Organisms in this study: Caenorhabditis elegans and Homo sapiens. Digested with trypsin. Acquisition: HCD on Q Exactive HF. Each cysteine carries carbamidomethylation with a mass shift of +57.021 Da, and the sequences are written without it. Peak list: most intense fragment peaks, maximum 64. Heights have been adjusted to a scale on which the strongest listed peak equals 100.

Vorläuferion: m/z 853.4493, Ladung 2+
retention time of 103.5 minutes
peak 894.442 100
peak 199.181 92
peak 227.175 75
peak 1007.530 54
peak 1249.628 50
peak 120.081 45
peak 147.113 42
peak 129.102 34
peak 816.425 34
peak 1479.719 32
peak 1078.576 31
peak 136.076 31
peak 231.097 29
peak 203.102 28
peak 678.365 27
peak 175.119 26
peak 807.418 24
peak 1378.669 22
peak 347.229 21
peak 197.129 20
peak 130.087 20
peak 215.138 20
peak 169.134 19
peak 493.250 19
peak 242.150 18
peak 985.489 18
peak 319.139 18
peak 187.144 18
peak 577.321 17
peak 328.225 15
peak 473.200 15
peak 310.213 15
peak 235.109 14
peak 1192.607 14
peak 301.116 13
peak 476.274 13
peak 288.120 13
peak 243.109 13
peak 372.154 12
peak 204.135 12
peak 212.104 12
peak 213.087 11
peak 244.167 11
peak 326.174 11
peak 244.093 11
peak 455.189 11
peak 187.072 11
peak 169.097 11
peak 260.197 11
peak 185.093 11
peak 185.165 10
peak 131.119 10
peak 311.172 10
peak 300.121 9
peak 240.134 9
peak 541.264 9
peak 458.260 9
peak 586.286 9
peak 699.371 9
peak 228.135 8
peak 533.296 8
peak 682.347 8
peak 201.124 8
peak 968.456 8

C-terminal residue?
Lysine (K)

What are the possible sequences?
1) ILTEGNAISETTESLK (prob. 0.99)

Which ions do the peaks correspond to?
894.442 [y8], 199.181 [a2], 227.175 [b2], 1007.530 [y9], 1249.628 [y12], 147.113 [y1], 129.102 [y1-H2O], 1479.719 [y14], 231.097 [TE internal], 203.102 [TT internal], 678.365 [y6], 807.418 [y7], 1378.669 [y13], 347.229 [y3], 197.129 [LT-H2O internal], 130.087 [y1-NH3], 215.138 [LT internal], 187.144 [LT-CO internal], 577.321 [y5], 328.225 [b3], 310.213 [b3-H2O], 1192.607 [y11], 301.116 [EGN internal], 476.274 [y4], 288.120 [TEG internal], 243.109 [GNA internal], 372.154 [EGNA internal], 213.087 [TE-H2O internal], 187.072 [EG internal], 260.197 [y2], 185.093 [TT-H2O internal], 458.260 [y4-H2O], 699.371 [b7], 682.347 [b7-NH3], 201.124 [IS internal]

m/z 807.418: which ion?
The annotation at m/z 807.418 is y7, which stands for the last 7 residues (ETTESLK), charge 1+.

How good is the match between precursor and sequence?
The deviation from the calculated m/z of 853.4464 is +3.4 ppm.

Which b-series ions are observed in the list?
b2, b3 and b7.

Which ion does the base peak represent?
m/z 894.442, ion y8, the last 8 residues (SETTESLK), charge 1+.